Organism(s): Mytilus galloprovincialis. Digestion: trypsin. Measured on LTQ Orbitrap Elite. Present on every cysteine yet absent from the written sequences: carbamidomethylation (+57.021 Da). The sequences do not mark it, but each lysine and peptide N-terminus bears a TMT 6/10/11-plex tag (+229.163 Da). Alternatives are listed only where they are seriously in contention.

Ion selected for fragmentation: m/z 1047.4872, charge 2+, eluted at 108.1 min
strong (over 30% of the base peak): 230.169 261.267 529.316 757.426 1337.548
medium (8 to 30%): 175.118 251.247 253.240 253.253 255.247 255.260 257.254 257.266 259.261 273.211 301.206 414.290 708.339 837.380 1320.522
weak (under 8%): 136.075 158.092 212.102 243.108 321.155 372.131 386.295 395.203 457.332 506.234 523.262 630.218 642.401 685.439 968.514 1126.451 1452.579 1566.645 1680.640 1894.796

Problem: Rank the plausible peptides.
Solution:
- ALDLDPNCEEANQGYR [0.99]

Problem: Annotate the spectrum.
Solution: immonium Y 136.08; y1-NH3 158.09; y1 175.12; int(PN) 212.10; tag ion 230.17; int(NQ) 243.11; a1 273.21; b1 301.21; y2-NH3 321.16; int(PNC) 372.13; a2 386.30; y3 395.20; b2 414.29; y4-NH3 506.23; y4 523.26; b3 529.32; int(PNCEE) 630.22; b4 642.40; y6 708.34; b5 757.43; y7 837.38; b7 968.51; y9 1126.45; y11-NH3 1320.52; y11 1337.55; y12 1452.58

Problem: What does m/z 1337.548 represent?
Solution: The ion observed at m/z 1337.548 is y11. It represents the last 11 residues (PNCEEANQGYR), charge 1+.

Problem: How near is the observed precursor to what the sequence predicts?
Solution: The expected m/z is 1047.4916, making the error -4.2 ppm.

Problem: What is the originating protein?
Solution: Stress-induced-phosphoprotein 1 (MGAL_10B006565, A0A8B6HJH3), residues 471 to 486.

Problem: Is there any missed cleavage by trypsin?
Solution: It has none.